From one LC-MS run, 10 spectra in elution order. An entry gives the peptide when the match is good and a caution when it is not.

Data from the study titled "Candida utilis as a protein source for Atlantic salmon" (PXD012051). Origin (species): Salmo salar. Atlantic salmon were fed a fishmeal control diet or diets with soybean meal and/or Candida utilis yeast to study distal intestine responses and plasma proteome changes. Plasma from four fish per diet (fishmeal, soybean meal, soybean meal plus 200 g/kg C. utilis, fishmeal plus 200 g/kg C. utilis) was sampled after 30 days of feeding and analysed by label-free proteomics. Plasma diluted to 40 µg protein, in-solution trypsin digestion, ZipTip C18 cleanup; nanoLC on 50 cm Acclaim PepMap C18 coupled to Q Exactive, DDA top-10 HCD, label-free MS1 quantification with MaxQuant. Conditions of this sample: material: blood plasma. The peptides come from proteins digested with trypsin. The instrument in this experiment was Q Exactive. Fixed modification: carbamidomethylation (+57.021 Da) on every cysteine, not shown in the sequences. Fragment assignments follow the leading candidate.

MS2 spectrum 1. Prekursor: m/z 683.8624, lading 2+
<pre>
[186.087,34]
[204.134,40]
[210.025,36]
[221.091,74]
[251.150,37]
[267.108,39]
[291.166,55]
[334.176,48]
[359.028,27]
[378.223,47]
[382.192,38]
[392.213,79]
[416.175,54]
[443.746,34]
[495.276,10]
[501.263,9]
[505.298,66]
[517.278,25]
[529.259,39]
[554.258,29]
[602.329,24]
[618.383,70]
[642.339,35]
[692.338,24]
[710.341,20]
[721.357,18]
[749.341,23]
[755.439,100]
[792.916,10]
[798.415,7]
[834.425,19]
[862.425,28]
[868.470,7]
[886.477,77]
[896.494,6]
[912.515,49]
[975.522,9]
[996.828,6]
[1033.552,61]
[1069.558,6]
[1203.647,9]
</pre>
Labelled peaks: y2 +GK (204.134), y3 +S (291.166), y4 +T (392.213), y5 +I (505.298), y6 +L (618.383), y7 +H (755.439), y7^2+ (378.223), y8 +M (886.477), y8^2+ (443.746), y9 +F (1033.552), y9^2+ (517.278), y11 +GI (1203.647), y11^2+ (602.329), b2 +YG (221.091), b3 +I (334.176), b6 +FMH (749.341), b7 +L (862.425), b8 +I (975.522), y8-H2O (868.470), HL internal (251.150), MHL internal (382.192), FMH internal (416.175), MHLI internal (495.276), IFMH internal (529.259)
Proposed sequence: YGIFMHLITSGK
How sure: 0.99
Intensity explained: 74%

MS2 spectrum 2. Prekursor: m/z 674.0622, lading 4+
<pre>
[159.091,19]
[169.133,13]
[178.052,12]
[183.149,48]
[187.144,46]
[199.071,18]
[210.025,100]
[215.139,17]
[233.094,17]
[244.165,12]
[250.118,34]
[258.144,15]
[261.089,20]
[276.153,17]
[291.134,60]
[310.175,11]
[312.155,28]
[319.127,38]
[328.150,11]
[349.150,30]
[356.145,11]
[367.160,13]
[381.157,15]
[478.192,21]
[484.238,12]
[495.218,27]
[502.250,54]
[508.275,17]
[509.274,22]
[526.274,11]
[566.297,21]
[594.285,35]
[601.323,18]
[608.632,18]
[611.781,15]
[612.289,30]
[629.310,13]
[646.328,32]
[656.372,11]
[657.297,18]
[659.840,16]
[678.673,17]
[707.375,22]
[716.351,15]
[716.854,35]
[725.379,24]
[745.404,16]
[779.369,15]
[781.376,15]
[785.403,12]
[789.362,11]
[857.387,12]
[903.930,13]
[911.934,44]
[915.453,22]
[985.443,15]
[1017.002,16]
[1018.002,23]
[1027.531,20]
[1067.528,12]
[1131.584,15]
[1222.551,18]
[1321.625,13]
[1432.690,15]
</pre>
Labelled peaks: y2 +YK (310.175), y4 +AQ (509.274), y5 +H (646.328), y6 +V (745.404), y10 (1131.584), y10^2+ (566.297), y12 +DW (1432.690), y12^2+ (716.854), y13^2+ +E (781.376), b6 (612.289), b7 +L (725.379), y5-NH3 (629.310), y9-NH3 (1027.531), b4-NH3 (367.160), b5-H2O (495.218), b6-H2O (594.285), b7-H2O (707.375), PTE internal (328.150), imm(W) (159.091)
Proposed sequence: QGPTEVLMEM[Oxidation]EDWSGNKVHAQYK
How sure: 0.60
Alternatives: QGPTEVLM[Oxidation]EMEDWSGNKVHAQYK 0.30
The site of the modification is ambiguous.

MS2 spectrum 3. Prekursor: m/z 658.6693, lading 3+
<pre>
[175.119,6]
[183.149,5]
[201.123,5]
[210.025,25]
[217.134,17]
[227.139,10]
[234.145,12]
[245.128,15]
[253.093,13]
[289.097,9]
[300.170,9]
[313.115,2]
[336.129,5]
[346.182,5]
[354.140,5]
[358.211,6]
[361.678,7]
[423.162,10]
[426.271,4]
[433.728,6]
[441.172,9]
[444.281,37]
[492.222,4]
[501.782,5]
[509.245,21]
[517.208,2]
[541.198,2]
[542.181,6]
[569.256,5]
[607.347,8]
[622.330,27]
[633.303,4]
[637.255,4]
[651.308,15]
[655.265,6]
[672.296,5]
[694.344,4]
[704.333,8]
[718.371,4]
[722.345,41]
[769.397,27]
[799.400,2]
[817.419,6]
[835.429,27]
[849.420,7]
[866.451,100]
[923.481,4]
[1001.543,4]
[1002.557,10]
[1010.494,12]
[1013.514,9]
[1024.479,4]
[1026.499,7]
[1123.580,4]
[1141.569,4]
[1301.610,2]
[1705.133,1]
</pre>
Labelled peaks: y2 +SK (234.145), y4 +PL (444.281), y5 +Y (607.347), y9 (1026.499), b2 +DH (253.093), b3 +T (354.140), b4 +S (441.172), b6 +PL (651.308), b7 +A (722.345), b7^2+ (361.678), b8 +I (835.429), y4-H2O (426.271), y6-NH3 (718.371), b3-H2O (336.129), b4-H2O (423.162), b6-H2O (633.303), b7-H2O (704.333), b8-H2O (817.419)
Proposed sequence: DHTSPLAIISGM[Oxidation]QYPLSK
How sure: 0.99
Intensity explained: 36%

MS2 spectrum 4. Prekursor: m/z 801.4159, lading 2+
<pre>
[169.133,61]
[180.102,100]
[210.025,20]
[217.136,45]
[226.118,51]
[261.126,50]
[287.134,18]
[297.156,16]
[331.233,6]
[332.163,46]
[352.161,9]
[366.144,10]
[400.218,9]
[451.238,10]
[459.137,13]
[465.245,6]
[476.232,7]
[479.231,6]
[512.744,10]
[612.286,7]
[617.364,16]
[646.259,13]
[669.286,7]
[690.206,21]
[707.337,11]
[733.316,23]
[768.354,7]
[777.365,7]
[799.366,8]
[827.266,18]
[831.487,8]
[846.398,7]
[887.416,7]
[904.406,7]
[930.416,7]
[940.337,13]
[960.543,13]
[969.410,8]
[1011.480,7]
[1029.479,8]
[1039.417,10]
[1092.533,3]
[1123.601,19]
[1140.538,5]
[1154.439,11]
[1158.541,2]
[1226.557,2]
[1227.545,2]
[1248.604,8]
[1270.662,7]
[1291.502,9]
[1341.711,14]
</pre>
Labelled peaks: y3 +IKA (331.233), y6 +SQA (617.364), y8 +TI (831.487), y9 +E (960.543), y10 +Y (1123.601), y11 +F (1270.662), y12 +A (1341.711), b2 +LM[Oxidation] (261.126), b3 +A (332.163), b4 +F (479.231), b6-CH4SO (707.337), a4 (451.238), SQA internal (287.134), ISQA internal (400.218)
Proposed sequence: LM[Oxidation]AFYETISQAIKA
How sure: 0.99
Intensity explained: 29%

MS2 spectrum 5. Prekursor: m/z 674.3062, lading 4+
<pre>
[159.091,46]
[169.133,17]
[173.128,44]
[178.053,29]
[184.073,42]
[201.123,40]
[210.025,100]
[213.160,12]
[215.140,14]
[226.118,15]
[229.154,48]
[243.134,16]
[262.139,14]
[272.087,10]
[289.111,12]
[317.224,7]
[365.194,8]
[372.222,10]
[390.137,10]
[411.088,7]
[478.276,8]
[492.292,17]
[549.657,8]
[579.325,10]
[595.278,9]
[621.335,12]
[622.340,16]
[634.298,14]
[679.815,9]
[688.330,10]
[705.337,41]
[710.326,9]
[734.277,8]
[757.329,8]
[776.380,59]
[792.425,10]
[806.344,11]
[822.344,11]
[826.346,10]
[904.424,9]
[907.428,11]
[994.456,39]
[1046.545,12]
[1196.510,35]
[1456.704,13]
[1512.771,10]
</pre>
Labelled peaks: y2 +DK (262.139), y5 +KDE (634.298), y6 +A (705.337), y7 +A (776.380), y8 +M (907.428), y9 +S (994.456), y11 +SD (1196.510), b2 +IS (201.123), a2 (173.128), imm(W) (159.091)
Proposed sequence: ISNSWDMFKEFLSDSMAAKDEDK
How sure: 0.90
Intensity explained: 38%

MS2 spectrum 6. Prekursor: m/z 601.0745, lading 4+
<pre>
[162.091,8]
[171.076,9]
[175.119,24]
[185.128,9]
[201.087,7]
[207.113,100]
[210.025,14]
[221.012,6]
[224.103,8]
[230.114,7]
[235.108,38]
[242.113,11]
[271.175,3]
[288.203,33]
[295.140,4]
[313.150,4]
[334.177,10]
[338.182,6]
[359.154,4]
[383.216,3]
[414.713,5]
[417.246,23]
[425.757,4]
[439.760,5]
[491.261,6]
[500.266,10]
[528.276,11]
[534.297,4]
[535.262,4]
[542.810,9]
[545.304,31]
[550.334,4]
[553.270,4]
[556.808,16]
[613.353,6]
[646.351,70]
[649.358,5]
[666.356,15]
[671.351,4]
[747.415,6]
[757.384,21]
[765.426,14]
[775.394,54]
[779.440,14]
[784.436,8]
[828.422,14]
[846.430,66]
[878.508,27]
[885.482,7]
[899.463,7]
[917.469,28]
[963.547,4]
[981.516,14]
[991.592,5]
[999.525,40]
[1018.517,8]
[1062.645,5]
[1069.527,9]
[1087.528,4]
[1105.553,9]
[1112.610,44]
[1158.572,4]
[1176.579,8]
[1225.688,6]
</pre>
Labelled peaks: y1 +R (175.119), y2 +L (288.203), y3 +E (417.246), y4 +Q (545.304), y5 +T (646.351), y6 +E (775.394), y7 +A (846.430), y8 +A (917.469), y9 +T (1018.517), y10 +S (1105.553), y11 +A (1176.579), b2 +SF (235.108), b3 +V (334.177), b5 +IS (534.297), b6 +H (671.351), b7 +L (784.436), b8 +T (885.482), b9 +N (999.525), b9^2+ (500.266), b10 +I (1112.610), b10^2+ (556.808), b11 +L (1225.688), b11^2+ (613.353), y2-NH3 (271.175), y4-NH3 (528.276), y6-H2O (757.384), y7-H2O (828.422), y7-H2O^2+ (414.713), y8-H2O (899.463), y10-H2O (1087.528), y11-H2O (1158.572), b9-H2O (981.516), b9-H2O^2+ (491.261), a2 (207.113), LA internal (185.128), AE internal (201.087), TQ internal (230.114), ISH internal (338.182), ETQ internal (359.154)
Proposed sequence: SFVISHLTNILASTAAETQELR
How sure: 0.99
Intensity explained: 79%

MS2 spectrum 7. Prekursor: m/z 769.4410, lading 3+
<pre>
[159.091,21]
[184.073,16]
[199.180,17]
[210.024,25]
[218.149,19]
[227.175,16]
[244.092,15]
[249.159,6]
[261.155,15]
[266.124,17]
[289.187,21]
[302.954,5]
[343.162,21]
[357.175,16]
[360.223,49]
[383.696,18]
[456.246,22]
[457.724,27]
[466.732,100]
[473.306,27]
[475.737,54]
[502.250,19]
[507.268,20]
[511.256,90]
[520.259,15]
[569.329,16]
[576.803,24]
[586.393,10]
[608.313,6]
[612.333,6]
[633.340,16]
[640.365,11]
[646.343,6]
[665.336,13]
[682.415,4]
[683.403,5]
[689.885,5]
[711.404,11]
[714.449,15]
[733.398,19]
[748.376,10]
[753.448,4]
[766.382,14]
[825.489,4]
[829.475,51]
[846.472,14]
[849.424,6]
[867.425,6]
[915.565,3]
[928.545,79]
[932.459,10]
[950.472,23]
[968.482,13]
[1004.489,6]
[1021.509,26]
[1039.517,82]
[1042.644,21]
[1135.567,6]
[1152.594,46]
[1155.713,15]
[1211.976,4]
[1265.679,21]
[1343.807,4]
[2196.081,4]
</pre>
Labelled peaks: y2 +AK (218.149), y3 +A (289.187), y4 +A (360.223), y5 +I (473.306), y6 +I (586.393), y7 +Q (714.449), y8 +D (829.475), y9 +V (928.545), b2 +HQ (266.124), b4 +LQ (507.268), b5 +T (608.313), b6 +G (665.336), b7 +T (766.382), b7^2+ (383.696), b8 +T (867.425), b9 +T (968.482), b10 +A (1039.517), b10^2+ (520.259), b11 +I (1152.594), b11^2+ (576.803), b12 +L (1265.679), b12^2+ (633.340), b13^2+ +I (689.885), b7-H2O (748.376), b8-H2O (849.424), b9-H2O (950.472), b9-H2O^2+ (475.737), b10-H2O (1021.509), b10-H2O^2+ (511.256), b11-NH3 (1135.567), IL-CO internal (199.180), IL internal (227.175), DQ internal (244.092), VDQ internal (343.162), DQI internal (357.175), IVDQ internal (456.246)
Proposed sequence: HQLQTGTTTAILIVDQIIAAAK
How sure: 0.99
Intensity explained: 69%

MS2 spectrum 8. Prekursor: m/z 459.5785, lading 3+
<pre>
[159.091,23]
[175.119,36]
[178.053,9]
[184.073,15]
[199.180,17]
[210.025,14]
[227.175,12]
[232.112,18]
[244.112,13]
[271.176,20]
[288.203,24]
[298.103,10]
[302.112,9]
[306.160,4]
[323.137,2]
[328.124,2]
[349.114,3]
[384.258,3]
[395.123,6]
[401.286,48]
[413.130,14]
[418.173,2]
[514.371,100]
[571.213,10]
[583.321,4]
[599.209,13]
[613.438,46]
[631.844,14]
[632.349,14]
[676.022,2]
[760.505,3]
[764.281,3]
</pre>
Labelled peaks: y1 +R (175.119), y2 +L (288.203), y3 +I (401.286), y4 +L (514.371), y5 +V (613.438), y6 +F (760.505), b6 (764.281), y2-NH3 (271.176), y3-NH3 (384.258), b3-H2O (298.103), b4-H2O (413.130), b5-H2O (599.209), LI-CO internal (199.180), LI internal (227.175), DW internal (302.112), imm(W) (159.091)
Proposed sequence: EGEDWFVLILR
How sure: 0.99
Intensity explained: 74%

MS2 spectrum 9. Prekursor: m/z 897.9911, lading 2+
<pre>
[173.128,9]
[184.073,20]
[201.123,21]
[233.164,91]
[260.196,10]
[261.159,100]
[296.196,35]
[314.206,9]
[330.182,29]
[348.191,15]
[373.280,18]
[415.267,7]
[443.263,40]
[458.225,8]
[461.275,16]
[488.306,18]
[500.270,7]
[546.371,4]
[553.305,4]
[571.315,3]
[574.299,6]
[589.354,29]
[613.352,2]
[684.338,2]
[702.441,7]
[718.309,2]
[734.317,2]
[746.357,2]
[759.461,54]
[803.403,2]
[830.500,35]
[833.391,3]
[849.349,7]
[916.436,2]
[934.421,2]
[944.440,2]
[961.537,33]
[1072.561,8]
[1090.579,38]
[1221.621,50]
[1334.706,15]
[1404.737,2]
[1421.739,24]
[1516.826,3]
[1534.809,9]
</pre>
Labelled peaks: y2 +LK (260.196), y3 +L (373.280), y4 +D (488.306), y5 +T (589.354), y6 +L (702.441), y7 +G (759.461), y8 +A (830.500), y9 +M (961.537), y10 +E (1090.579), y11 +M (1221.621), y12 +L (1334.706), y13 +S (1421.739), y14 +L (1534.809), b2 +IF (261.159), b4 +LS (461.275), y10-H2O (1072.561), b4-H2O (443.263), a2 (233.164), LS-CO internal (173.128), LS internal (201.123), LSL-H2O internal (296.196), LSL internal (314.206), FLS-H2O internal (330.182), FLS internal (348.191)
Proposed sequence: IFLSLMEMAGLTDLLK
How sure: 0.99
Intensity explained: 89%

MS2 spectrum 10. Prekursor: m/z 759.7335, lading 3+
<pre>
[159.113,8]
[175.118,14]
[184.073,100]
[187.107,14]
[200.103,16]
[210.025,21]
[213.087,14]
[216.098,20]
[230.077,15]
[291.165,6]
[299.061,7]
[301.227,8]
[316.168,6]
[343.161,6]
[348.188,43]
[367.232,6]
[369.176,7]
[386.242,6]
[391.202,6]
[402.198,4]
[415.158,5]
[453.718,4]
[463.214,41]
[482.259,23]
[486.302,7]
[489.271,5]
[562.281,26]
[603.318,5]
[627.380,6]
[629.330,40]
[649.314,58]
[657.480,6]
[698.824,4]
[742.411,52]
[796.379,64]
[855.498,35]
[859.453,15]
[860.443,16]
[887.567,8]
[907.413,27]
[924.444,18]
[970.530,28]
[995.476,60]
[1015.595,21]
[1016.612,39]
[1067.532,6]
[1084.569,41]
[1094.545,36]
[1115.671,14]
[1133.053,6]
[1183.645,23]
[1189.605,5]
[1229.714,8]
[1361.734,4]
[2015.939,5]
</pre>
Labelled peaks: y3 +SGK (291.165), y4 +G (348.188), y5 +D (463.214), y6 +V (562.281), y7 +S (649.314), y8 +F (796.379), y9 +Q (924.444), y10 +A (995.476), y11 +V (1094.545), b2 +DP (213.087), b4 +VG (369.176), b5 +L (482.259), b6 +F (629.330), b7 +L (742.411), b8 +L (855.498), b9 +D (970.530), b10 +N (1084.569), b11 +V (1183.645), y2-NH3 (187.107), y9-NH3 (907.413), y9-H2O^2+ (453.718), b10-NH3 (1067.532), AQ internal (200.103), DN internal (230.077), LDN internal (343.161), PVGL internal (367.232), FLLD internal (489.271)
Proposed sequence: DPVGLFLLDNVVAQFSVDGSGK
How sure: 0.99
Intensity explained: 66%